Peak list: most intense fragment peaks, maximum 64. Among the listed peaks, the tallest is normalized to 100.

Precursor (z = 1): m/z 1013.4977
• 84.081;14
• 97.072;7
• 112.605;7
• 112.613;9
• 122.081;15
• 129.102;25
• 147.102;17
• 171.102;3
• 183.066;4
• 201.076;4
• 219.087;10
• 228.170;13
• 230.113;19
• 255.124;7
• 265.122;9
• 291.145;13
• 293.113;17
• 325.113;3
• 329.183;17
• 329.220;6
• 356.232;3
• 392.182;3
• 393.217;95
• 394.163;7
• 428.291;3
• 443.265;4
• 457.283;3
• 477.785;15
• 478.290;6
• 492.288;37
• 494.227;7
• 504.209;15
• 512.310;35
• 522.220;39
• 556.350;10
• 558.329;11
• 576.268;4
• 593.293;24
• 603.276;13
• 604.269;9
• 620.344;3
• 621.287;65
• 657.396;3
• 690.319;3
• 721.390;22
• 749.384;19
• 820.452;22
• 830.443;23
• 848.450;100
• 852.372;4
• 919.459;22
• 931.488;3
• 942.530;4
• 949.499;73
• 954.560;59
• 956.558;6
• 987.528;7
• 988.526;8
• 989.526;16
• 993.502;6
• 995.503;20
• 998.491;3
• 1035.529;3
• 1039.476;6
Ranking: {"YETQVKVM[Oxidation]": "secure"}
Modifications: oxidation on M8
Chemical formula: C44H72N10O15S
Theoretical neutral mass: 1012.4899 Da
Error: +0.5 ppm
Explained intensity: 63%
Bonds covered: 6 of 7
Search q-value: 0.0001
Organism: Homo sapiens
Precursor neutral mass: 1012.490 Da
Annotation: Imm-K-NH3 = 84.081 | int VK = 228.170 | int TQ = 230.113 | y2 = 265.122 | b2 = 293.113 | int TQV = 329.183 | y3-CH4SO = 329.220 | int QVK = 356.232 | y3 = 393.217 | b3 = 394.163 | y4 = 492.288 | a4 = 494.227 | b4-H2O = 504.209 | b4 = 522.220 | a5 = 593.293 | b5-H2O = 603.276 | y5 = 620.344 | b5 = 621.287 | y6-CH4SO = 657.396 | y6 = 721.390 | b6 = 749.384 | a7 = 820.452 | b7-H2O = 830.443 | b7 = 848.450 | precursor-CH4SO = 949.499

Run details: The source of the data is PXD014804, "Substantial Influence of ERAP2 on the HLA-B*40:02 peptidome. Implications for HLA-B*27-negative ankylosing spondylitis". The analysed material came from Homo sapiens. Sample conditions: strain: HMy2.C1R transfected with HLA-B*40:02; material: B lymphoblastoid cells; extract: HLA class I-bound peptides (W6/32 immunoaffinity, acid elution). Proteolytic digestion was not part of the sample preparation. Acquisition details: instrument Q Exactive, fragmentation HCD.